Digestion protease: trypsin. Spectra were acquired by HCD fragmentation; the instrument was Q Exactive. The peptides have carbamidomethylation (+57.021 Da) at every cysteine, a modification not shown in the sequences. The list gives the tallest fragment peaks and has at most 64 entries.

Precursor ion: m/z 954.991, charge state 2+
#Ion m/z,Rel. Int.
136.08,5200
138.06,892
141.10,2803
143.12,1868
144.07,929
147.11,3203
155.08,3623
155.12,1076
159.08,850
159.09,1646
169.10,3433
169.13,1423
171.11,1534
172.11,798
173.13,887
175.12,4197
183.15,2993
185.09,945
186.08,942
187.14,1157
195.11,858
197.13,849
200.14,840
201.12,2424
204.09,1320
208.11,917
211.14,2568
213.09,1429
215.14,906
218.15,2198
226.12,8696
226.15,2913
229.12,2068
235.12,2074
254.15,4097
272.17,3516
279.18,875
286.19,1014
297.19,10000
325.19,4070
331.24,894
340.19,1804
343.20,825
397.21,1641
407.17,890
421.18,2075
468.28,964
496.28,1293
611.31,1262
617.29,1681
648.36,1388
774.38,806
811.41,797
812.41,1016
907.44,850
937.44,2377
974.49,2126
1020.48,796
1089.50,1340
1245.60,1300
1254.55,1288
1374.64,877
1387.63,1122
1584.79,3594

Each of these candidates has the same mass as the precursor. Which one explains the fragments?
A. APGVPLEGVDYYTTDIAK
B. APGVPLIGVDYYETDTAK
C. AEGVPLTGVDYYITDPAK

A fits best. Match counts for b and y ions: 13 for A, 7 for B and 2 for C.

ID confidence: very high, 99%
Annotated peaks:
imm. Y 136.08
a2 141.10
y1 147.11
b2 169.10
y2-H2O 200.14
y2-NH3 201.12
b3-H2O 208.11
y2 218.15
b3 226.12
internal-PGV 254.15
a4 297.19
b4 325.19
y3 331.24
internal-PLE 340.19
internal-PLEG 397.21
internal-PLEGV 496.28
internal-PLEGVD 611.31
y6 648.36
y7 811.41
y8 974.49
y9 1089.50
y11 1245.60
y12 1374.64
y14 1584.79